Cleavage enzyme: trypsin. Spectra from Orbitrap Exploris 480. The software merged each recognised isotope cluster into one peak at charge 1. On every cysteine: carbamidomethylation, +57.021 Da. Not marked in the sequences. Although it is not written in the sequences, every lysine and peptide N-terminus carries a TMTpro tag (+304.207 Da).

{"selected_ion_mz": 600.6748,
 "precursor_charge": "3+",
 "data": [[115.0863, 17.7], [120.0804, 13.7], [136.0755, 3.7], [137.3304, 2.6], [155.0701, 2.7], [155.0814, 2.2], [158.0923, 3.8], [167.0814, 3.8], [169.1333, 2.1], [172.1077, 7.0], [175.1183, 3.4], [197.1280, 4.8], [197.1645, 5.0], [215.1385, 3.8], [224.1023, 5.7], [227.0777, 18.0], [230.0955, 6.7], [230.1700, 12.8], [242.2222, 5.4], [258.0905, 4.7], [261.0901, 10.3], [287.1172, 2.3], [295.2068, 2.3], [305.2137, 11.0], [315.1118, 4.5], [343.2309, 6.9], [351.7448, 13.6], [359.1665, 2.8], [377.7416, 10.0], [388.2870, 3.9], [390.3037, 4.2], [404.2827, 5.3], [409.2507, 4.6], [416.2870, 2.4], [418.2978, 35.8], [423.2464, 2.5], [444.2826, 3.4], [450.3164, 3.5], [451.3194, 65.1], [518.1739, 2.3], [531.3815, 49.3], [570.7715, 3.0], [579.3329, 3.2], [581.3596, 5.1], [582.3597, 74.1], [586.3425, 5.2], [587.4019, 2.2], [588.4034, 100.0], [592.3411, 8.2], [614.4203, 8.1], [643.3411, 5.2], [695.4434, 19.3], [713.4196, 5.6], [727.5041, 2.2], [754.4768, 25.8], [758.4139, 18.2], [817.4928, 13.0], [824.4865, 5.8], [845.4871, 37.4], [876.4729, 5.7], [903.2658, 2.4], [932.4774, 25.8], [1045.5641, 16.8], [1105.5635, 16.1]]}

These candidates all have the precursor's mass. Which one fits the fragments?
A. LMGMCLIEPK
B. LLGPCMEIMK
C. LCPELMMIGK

B (LLGPCMEIMK). How many b and y ions match? 2 for A, 9 for B and 2 for C.

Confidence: 99%
Interpreted peaks: 451.3194 -> y1, 582.3597 -> y2, 695.4434 -> y3, 824.4865 -> y4, 418.2978 -> b1, 531.3815 -> b2, 588.4034 -> b3, 845.4871 -> b5, 1105.5635 -> b7, 390.3037 -> a1, 817.4928 -> a5, 155.0814 -> int. GP, 230.0955 -> int. PC-CO, 258.0905 -> int. PC, 261.0901 -> int. ME, 315.1118 -> int. GPC, 518.1739 -> int. PCME, 305.2137 -> tag ion